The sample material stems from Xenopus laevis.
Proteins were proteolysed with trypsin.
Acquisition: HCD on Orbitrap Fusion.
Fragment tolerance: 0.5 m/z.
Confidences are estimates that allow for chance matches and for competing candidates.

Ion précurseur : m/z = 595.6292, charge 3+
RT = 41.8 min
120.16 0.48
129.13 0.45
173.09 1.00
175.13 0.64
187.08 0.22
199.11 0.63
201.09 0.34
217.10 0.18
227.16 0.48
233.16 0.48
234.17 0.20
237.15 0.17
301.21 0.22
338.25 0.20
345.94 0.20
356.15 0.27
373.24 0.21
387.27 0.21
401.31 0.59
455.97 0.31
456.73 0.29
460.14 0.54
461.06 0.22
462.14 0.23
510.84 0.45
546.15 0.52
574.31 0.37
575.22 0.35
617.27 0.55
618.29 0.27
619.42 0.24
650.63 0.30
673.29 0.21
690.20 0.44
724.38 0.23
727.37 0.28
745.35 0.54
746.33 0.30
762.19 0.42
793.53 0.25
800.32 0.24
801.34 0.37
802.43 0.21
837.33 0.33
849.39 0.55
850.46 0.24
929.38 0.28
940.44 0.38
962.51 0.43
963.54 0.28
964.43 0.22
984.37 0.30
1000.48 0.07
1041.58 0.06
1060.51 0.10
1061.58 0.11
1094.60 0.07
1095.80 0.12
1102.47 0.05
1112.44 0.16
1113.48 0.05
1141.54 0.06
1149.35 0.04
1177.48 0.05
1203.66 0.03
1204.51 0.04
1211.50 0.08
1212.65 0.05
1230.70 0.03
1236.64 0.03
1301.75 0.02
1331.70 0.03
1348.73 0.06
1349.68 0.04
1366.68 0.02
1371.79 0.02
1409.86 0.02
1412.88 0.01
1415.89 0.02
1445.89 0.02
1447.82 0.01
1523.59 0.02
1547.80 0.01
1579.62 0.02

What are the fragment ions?
175.13 is y1 +R, 373.24 is y3 +PT, 187.08 is y3^2+, 460.14 is y4 +S, 575.22 is y5 +D, 690.20 is y6 +D, 345.94 is y6^2+, 837.33 is y7 +F, 984.37 is y8 +F, 1112.44 is y9 +Q, 1211.50 is y10 +V, 1348.73 is y11 +H, 724.38 is y12^2+ +V, 849.39 is y14^2+ +LH, 201.09 is b2 +SL, 338.25 is b3 +H, 574.31 is b5 +VH, 673.29 is b6 +V, 801.34 is b7 +Q, 401.31 is b7^2+, 356.15 is y3-NH3, 173.09 is a2, 120.16 is immonium F, 461.06 is y4 13C, 802.43 is b7 13C, 1113.48 is y9 13C, 1212.65 is y10 13C, 1349.68 is y11 13C

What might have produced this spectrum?
SLHVHVQFFDDSPTR
Match confidence: 0.99

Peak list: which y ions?
y1, y3, y4, y5, y6, y7, y8, y9, y10, y11, y12 and y14.

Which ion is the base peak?
The peak at m/z 173.09 is assigned to a2, which represents the first 2 residues (SL), charge 1+, minus CO.

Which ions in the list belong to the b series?
b2, b3, b5, b6 and b7.